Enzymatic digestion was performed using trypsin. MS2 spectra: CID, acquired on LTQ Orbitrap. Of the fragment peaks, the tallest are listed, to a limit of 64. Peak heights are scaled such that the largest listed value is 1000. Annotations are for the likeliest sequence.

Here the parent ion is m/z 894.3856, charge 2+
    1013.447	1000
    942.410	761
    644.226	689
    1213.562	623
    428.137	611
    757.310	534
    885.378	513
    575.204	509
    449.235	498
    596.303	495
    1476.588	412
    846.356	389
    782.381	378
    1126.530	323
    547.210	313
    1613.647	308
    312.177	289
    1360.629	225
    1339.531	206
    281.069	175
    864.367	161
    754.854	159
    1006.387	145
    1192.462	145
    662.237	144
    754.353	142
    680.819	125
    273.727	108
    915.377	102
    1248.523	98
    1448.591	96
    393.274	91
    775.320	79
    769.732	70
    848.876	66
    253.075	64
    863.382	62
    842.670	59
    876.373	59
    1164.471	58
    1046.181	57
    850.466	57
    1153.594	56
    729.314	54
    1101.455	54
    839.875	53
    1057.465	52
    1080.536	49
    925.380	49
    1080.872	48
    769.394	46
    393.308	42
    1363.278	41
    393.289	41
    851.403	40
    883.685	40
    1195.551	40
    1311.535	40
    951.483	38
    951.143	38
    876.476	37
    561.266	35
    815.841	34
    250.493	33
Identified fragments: {"312.18": "y2 +HR", "449.24": "y3 +H", "596.30": "y4 +F", "782.38": "y5 +W", "942.41": "y6 +C(cam)", "1013.45": "y7 +A", "1126.53": "y8 +L", "1213.56": "y9 +S", "1360.63": "y10 +F", "680.82": "y10(2+)", "754.35": "y11(2+) +F", "281.07": "b2 +C(pyrocam)H", "428.14": "b3 +F", "575.20": "b4 +F", "662.24": "b5 +S", "775.32": "b6 +L", "846.36": "b7 +A", "1006.39": "b8 +C(cam)", "1192.46": "b9 +W", "1339.53": "b10 +F", "1476.59": "b11 +H", "1613.65": "b12 +H", "925.38": "y6-NH3", "1195.55": "y9-H2O", "644.23": "b5-H2O", "757.31": "b6-H2O", "253.08": "a2", "547.21": "a4", "1164.47": "a9", "1311.54": "a10", "1448.59": "a11", "885.38": "precursor-H2O(2+)", "754.85": "y11(2+) iso1"}
Proposed peptide: C(pyrocam)HFFSLAC(cam)WFHHR
Assignment confidence: 75%
Other possibilities: none of these [25%]
Precursor neutral mass: 1786.757 Da